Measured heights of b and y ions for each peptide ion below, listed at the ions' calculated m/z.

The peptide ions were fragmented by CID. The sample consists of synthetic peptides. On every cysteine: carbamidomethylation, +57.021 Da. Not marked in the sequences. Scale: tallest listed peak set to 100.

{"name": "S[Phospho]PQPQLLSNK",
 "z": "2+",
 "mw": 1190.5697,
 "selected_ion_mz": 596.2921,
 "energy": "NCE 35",
 "peaks": [[261.156,4,"y2"],[265.058,5,"b2"],[348.188,25,"y3"],[393.117,25,"b3"],[400.237,4,"y7(2+)"],[461.272,13,"y4"],[464.267,12,"y8(2+)"],[512.793,7,"y9(2+)"],[574.356,9,"y5"],[618.228,4,"b5"],[702.414,1,"y6"],[731.312,7,"b6"],[799.467,100,"y7"],[844.396,8,"b7"],[927.526,2,"y8"],[931.428,1,"b8"]]}

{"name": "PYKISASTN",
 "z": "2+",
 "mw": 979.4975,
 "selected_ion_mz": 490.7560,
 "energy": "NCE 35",
 "peaks": [[234.108,38,"y2"],[261.123,27,"b2"],[295.171,2,"b5(2+)"],[321.140,11,"y3"],[330.689,16,"b6(2+)"],[374.205,7,"b7(2+)"],[389.218,38,"b3"],[392.178,21,"y4"],[424.729,64,"b8(2+)"],[479.210,75,"y5"],[502.302,46,"b4"],[589.334,37,"b5"],[592.294,45,"y6"],[660.372,52,"b6"],[720.389,100,"y7"],[747.404,50,"b7"],[848.451,51,"b8"],[883.452,45,"y8"]]}

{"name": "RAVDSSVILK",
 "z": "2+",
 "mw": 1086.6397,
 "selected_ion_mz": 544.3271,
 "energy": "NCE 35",
 "peaks": [[260.197,27,"y2"],[327.214,1,"b3"],[358.190,4,"b7(2+)"],[373.281,13,"y3"],[414.732,6,"b8(2+)"],[442.241,53,"b4"],[471.274,1,"b9(2+)"],[472.349,2,"y4"],[529.273,3,"b5"],[616.305,8,"b6"],[646.413,43,"y6"],[715.373,71,"b7"],[761.440,2,"y7"],[828.457,100,"b8"],[860.509,4,"y8"],[931.546,4,"y9"],[941.541,54,"b9"]]}

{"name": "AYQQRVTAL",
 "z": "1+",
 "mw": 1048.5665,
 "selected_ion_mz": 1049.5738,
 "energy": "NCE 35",
 "peaks": [[363.166,29,"b3"],[491.225,11,"b4"],[559.356,21,"y5"],[647.326,100,"b5"],[687.415,14,"y6"],[746.394,39,"b6"],[815.473,7,"y7"],[847.442,29,"b7"],[918.479,100,"b8"],[978.537,11,"y8"]]}

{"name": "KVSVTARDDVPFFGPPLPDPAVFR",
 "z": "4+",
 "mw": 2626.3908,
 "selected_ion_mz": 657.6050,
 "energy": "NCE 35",
 "peaks": [[295.176,4,"y5(2+)"],[322.187,2,"y2"],[401.216,25,"y7(2+)"],[421.256,1,"y3"],[488.261,2,"b13(3+)"],[492.293,2,"y4"],[506.285,1,"y9(2+)"],[507.268,8,"b14(3+)"],[536.293,4,"b10(2+)"],[539.619,30,"b15(3+)"],[554.811,28,"y10(2+)"],[571.970,48,"b16(3+)"],[583.322,7,"y11(2+)"],[584.820,1,"b11(2+)"],[589.346,19,"y5"],[609.665,33,"b17(3+)"],[642.016,4,"b18(3+)"],[680.358,1,"b19(3+)"],[704.373,3,"y6"],[705.034,2,"y19(3+)"],[731.888,12,"b13(2+)"],[736.388,2,"b21(3+)"],[760.399,100,"b14(2+)"],[769.411,5,"b22(3+)"],[771.739,1,"y21(3+)"],[801.425,53,"y7"],[808.925,10,"b15(2+)"],[818.434,1,"b23(3+)"],[828.451,1,"y15(2+)"],[833.773,2,"y23(3+)"],[857.484,2,"b8"],[914.509,79,"y8"],[1011.562,12,"y9"],[1020.033,5,"b19(2+)"],[1021.528,2,"y18(2+)"]]}

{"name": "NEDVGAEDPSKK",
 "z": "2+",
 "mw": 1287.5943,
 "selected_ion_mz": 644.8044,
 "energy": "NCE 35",
 "peaks": [[244.093,21,"b2"],[275.208,1,"y2"],[359.120,39,"b3"],[362.240,2,"y3"],[416.214,3,"y8(2+)"],[458.188,16,"b4"],[459.293,78,"y4"],[465.748,8,"y9(2+)"],[515.210,5,"b5"],[523.262,23,"y10(2+)"],[574.320,13,"y5"],[586.247,8,"b6"],[587.783,12,"y11(2+)"],[703.362,13,"y6"],[715.289,8,"b7"],[774.399,14,"y7"],[830.316,39,"b8"],[831.421,100,"y8"],[930.489,34,"y9"],[1014.401,2,"b10"],[1045.516,22,"y10"],[1142.496,6,"b11"]]}

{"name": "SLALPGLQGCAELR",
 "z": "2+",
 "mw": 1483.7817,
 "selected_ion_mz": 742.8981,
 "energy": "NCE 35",
 "peaks": [[272.160,19,"b3"],[288.203,4,"y2"],[385.245,13,"b4"],[417.246,2,"y3"],[473.742,1,"y8(2+)"],[482.297,2,"b5"],[488.283,2,"y4"],[502.253,1,"y9(2+)"],[539.319,1,"b6"],[550.779,100,"y10(2+)"],[607.322,23,"y11(2+)"],[642.840,8,"y12(2+)"],[648.313,11,"y5"],[652.403,5,"b7"],[699.382,2,"y13(2+)"],[705.335,15,"y6"],[780.461,6,"b8"],[833.393,9,"y7"],[837.483,1,"b9"],[946.477,2,"y8"],[997.514,1,"b10"],[1003.499,4,"y9"],[1068.551,1,"b11"],[1100.552,88,"y10"],[1197.593,2,"b12"],[1213.636,2,"y11"]]}

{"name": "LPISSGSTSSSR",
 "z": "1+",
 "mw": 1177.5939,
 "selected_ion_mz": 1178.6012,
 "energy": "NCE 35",
 "peaks": [[349.183,9,"y3"],[411.260,2,"b4"],[436.215,19,"y4"],[498.292,2,"b5"],[537.263,17,"y5"],[555.314,4,"b6"],[624.295,24,"y6"],[642.346,5,"b7"],[681.316,43,"y7"],[768.348,40,"y8"],[830.425,10,"b9"],[855.380,64,"y9"],[917.457,3,"b10"],[968.464,100,"y10"],[1004.490,22,"b11"],[1065.517,26,"y11"]]}